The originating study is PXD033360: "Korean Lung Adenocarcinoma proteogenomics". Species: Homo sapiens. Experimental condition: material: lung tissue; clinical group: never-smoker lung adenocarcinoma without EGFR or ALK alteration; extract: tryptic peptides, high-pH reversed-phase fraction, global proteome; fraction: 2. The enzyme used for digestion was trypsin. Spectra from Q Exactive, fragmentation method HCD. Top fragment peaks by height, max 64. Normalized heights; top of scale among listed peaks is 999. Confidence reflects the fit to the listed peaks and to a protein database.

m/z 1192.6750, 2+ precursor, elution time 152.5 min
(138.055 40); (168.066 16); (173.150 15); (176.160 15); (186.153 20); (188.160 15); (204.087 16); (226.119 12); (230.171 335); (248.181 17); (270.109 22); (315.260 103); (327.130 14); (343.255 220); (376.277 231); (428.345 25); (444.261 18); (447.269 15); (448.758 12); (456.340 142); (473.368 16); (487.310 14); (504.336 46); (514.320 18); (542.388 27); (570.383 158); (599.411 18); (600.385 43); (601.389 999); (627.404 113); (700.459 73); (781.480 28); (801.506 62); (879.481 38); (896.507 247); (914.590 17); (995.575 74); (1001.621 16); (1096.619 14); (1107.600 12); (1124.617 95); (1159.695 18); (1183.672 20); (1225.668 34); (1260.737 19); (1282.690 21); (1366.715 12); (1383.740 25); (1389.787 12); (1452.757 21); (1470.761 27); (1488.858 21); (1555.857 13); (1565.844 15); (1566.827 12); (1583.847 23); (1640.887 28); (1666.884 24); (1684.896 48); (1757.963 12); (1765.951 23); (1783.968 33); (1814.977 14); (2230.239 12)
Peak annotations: 601.389: y3, 230.171: whole tag, 896.507: b7, 376.277: y1, 343.255: b1, 570.383: b3, 456.340: b2, 627.404: b4, 315.260: a1, 1124.617: b9, 995.575: b8, 700.459: y4, 801.506: y5, 1684.896: b15, 504.336: y2, 879.481: y15^2, 1225.668: b10, 1783.968: b16, 781.480: b6, 542.388: a3, 1470.761: b13, 428.345: a2, 1383.740: b12, 1666.884: b15-H2O, 1765.951: b16-H2O, 1583.847: b14, 270.109: internal PGD, 1452.757: b13-H2O, 1488.858: y12, 1282.690: b11, 1183.672: precursor-H2O^2, 1260.737: y10, 599.411: a4, 1159.695: y9, 914.590: y6, 1001.621: y7, 1565.844: b14-H2O, 1096.619: a9, 327.130: internal GPGD, 487.310: y2-NH3, 1814.977: y16, 1555.857: a14, 1366.715: b12-NH3, 226.119: internal PQ, 1757.963: y15, 1107.600: b9-NH3, 1566.827: b14-NH3, 1389.787: y11
Sequence: (+229.16)-LLNGPGDVETGTSITVPQK(+229.16)
Estimated confidence: high
Mods: a TMT 6/10/11-plex tag on the N-terminus and a TMT 6/10/11-plex tag on K19 | Chemical formula: C99[13C]8H180N24[15N]2O34 | Calculated mass: 2383.3364 Da | Share of listed intensity explained: 92% | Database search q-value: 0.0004 | Protein match: Putative divalent cation/proton antiporter TMEM165 (TMEM165, Q9HC07) | Location: 209-227 | Order not shown by the fragments: P5-G6